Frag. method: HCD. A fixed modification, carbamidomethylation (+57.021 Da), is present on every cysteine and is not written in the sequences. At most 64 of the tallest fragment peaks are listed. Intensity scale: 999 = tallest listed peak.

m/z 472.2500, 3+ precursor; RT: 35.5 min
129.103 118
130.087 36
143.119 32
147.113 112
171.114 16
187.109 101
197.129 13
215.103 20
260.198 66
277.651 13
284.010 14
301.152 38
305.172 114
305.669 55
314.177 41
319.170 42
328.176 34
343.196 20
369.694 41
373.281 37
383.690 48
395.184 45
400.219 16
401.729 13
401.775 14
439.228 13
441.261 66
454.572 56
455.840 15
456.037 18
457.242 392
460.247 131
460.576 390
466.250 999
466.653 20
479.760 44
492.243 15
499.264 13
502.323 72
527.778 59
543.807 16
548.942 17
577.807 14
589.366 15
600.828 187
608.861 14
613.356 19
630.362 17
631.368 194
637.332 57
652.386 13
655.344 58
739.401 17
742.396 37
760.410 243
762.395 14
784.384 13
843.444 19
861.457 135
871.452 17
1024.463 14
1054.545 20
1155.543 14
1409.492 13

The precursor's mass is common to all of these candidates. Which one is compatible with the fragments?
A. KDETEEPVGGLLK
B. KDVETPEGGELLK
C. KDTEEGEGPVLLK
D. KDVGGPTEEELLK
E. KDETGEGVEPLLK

Option: D; peptide: KDVGGPTEEELLK.

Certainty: fairly high
Assignments: 129.10 (y1-H2O), 130.09 (y1-NH3), 147.11 (y1), 187.11 (internal-DV-CO), 215.10 (internal-DV), 260.20 (y2), 277.65 (b6(2+)), 319.17 (b7-H2O(2+)), 328.18 (b7(2+)), 343.20 (b3), 373.28 (y3), 383.69 (b8-H2O(2+)), 400.22 (b4), 439.23 (b5-H2O), 457.24 (b5), 466.25 (precursor-H2O(3+)), 479.76 (y8(2+)), 499.26 (y9-H2O(2+)), 502.32 (y4), 527.78 (y10-H2O(2+)), 577.81 (y11-NH3(2+)), 613.36 (y5-H2O), 631.37 (y5), 637.33 (b7-H2O), 655.34 (b7), 742.40 (y6-H2O), 760.41 (y6), 784.38 (b8), 843.44 (y7-H2O), 861.46 (y7), 1024.46 (b10-H2O), 1054.55 (y10-H2O), 1155.54 (b11)